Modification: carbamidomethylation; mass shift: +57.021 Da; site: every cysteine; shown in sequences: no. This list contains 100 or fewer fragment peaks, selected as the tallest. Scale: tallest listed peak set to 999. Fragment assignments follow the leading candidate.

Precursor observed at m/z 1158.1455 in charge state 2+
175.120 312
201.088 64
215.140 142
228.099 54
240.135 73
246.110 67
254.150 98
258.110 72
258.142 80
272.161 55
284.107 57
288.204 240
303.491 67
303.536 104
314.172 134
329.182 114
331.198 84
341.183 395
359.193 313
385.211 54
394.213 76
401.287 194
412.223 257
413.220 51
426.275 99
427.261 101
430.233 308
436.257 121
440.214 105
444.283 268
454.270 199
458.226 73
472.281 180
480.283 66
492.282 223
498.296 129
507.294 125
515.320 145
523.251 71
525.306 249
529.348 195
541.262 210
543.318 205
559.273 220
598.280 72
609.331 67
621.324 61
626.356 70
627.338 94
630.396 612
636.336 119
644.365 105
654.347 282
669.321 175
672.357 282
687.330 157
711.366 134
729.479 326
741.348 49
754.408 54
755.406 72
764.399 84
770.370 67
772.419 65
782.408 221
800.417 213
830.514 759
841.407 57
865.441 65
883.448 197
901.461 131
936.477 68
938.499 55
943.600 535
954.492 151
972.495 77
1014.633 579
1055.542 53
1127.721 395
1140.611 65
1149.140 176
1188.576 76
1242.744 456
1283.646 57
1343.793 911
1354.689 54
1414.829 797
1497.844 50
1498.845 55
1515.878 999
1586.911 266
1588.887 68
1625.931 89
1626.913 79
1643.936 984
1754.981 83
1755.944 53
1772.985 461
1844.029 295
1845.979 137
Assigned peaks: y1 175.120, y2 288.204, y3 401.287, y4 529.348, y5 630.396, y7 830.514, y8 943.600, y9 1014.633, y10 1127.721, y11 1242.744, y12 1343.793, y13 1414.829, y14 1515.878, y15 1586.911, y16 1643.936, y17 1772.985, y18 1844.029, b2 215.140, b3 272.161, b4 359.193, b5 472.281, b6 543.318, b7 672.357, b9 800.417, b10 901.461, b11 972.495, b13 1188.576, y14-17 1498.845, y16-18 1625.931, y16-17 1626.913, y17-18 1754.981, y17-17 1755.944, b3-18 254.150, b4-18 341.183, b5-18 454.270, b6-18 525.306, b7-18 654.347, b8-18 711.366, b9-18 782.408, b10-18 883.448, b11-18 954.492, b12-18 1055.542, b14-18 1283.646, b15-18 1354.689, a4 331.198, a5 444.283, a6 515.320, a7 644.365, a9 772.419, prec-18^2 1149.140, internal AE 201.088, internal TGS-18 228.099, internal TGS 246.110, internal AEG 258.110, internal LAE 314.172, internal VTQ 329.182, internal TVTQ 430.233
Leading candidate: LTGSLAEGATATDLALTVTQILR (99%)
Calculated monoisotopic mass: 2314.2744 Da; Intensity explained: 77%; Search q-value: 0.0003; Protein match: Aconitate hydratase (acnA, A0ABT6TQS6)

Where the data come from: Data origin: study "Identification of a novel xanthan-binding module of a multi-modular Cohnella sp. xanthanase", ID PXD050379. Organism(s): Cohnella sp. Digestion of the proteins employed trypsin. Measured on Q Exactive HF (HCD).